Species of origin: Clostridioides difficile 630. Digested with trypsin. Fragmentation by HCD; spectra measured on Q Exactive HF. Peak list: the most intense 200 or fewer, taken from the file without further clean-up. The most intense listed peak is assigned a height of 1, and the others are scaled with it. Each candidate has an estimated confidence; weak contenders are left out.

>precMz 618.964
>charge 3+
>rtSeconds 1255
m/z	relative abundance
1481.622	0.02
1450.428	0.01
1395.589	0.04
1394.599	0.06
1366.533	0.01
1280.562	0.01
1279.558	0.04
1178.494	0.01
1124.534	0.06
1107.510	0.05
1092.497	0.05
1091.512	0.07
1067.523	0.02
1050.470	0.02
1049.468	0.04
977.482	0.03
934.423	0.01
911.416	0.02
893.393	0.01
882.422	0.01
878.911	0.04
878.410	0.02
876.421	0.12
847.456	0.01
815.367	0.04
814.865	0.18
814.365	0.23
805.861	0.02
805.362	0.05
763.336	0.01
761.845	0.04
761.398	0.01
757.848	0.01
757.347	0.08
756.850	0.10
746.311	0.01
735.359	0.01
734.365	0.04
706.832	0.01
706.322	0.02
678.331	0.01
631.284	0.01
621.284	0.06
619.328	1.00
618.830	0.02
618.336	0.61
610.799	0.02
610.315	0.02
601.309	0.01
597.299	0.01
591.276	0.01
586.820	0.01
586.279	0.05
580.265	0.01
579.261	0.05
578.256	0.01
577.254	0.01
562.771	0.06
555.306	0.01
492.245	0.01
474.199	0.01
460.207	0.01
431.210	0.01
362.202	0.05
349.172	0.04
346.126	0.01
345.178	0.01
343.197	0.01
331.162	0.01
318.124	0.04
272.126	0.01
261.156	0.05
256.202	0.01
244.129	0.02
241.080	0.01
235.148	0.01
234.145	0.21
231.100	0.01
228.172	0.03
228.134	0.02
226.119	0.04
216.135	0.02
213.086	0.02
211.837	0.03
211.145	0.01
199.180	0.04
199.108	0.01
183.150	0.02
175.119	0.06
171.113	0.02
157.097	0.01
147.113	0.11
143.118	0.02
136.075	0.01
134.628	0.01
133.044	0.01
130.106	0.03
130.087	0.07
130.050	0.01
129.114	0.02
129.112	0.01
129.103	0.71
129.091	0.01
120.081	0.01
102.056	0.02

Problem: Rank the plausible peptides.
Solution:
- VKDTGSNRDFGVTEDSK 99%

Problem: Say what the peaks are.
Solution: 102.056 -> E immonium, 120.081 -> F immonium, 129.103 -> y1-H2O, 129.114 -> R immonium, 130.087 -> y1-NH3, 147.113 -> y1, 211.145 -> b2-NH3, 216.135 -> y2-H2O, 228.172 -> b2, 231.100 -> y4-NH3++, 234.145 -> y2, 235.148 -> y2 iso1, 331.162 -> y3-H2O, 343.197 -> b3, 345.178 -> int. KDT, 346.126 -> int. TED, 349.172 -> y3, 460.207 -> y4-H2O, 579.261 -> y5, 580.265 -> y5 iso1, 678.331 -> y6, 706.322 -> y13++, 735.359 -> y7, 756.850 -> y14++, 757.347 -> y14++ iso1, 757.848 -> y14++ iso2, 805.362 -> y15-H2O++, 805.861 -> y15-H2O++ iso1, 814.365 -> y15++, 814.865 -> y15++ iso1, 815.367 -> y15++ iso2, 878.410 -> y16++, 882.422 -> y8

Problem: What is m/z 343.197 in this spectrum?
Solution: The signal at m/z 343.197 corresponds to b3, namely the first 3 residues (VKD), charge 1+.

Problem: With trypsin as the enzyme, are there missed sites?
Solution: No cut occurred after K2 and R8, so the count is 2.

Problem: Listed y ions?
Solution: y1, y2, y3, y5, y6, y7, y8, y13, y14, y15 and y16.

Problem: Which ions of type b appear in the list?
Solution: b2 and b3.